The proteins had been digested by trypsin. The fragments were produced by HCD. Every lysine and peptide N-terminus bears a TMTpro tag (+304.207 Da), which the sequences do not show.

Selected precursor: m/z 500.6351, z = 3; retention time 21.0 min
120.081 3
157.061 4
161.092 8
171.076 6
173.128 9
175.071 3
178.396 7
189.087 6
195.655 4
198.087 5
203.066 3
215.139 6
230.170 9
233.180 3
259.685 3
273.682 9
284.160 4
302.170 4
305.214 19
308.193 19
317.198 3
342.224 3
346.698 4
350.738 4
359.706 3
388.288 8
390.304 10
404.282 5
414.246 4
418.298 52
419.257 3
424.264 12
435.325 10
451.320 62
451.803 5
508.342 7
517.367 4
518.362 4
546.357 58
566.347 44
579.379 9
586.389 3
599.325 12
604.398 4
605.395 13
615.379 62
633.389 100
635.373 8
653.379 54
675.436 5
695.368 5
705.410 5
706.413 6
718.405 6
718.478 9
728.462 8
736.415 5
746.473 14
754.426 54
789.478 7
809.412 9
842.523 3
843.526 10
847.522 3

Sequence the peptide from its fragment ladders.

The 3+ precursor ion, m/z 500.6351, has neutral mass 1498.883 Da.

y series, reading in from the C-terminus, initial value water plus a proton (19.018):
y1 451.320: +432.302 = K(+304.21)
y2 566.347: +115.027 = D
y3 653.379: +87.032 = S
y4 754.426: +101.047 = T
From the last y ion up to MH+: 745.46 = a gap, not read here

b ladder (N-terminus first), start = proton (1.007):
b1 418.298: +417.291 = L/I with the terminal +304.21
b2 546.357: +128.059 = Q
b3 633.389: +87.032 = S
b4 746.473: +113.084 = L/I
b5 847.522: +101.049 = T
Gap between the last b ion and the whole peptide (MH+, less water): 634.36 = a gap, not read here

With a calculated mass of 1498.885 Da, LQSITSDK is the matched peptide. Caveat: nothing in these steps tells L from I.

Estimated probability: 99%
Interpreted peaks: internal-TS-CO (161.092), internal-TS-H2O (171.076), internal-SD-CO (175.071), internal-TS (189.087), internal-SD (203.066), internal-IT (215.139), internal-SIT-H2O (284.160), internal-SIT (302.170), intact tag (305.214), a1 (390.304), b1 (418.298), y1 (451.320), a2 (518.362), b2 (546.357), y2 (566.347), a3 (605.395), b3-H2O (615.379), b3 (633.389), y3-H2O (635.373), y3 (653.379), a4 (718.478), b4-H2O (728.462), y4-H2O (736.415), b4 (746.473), y4 (754.426), b5 (847.522)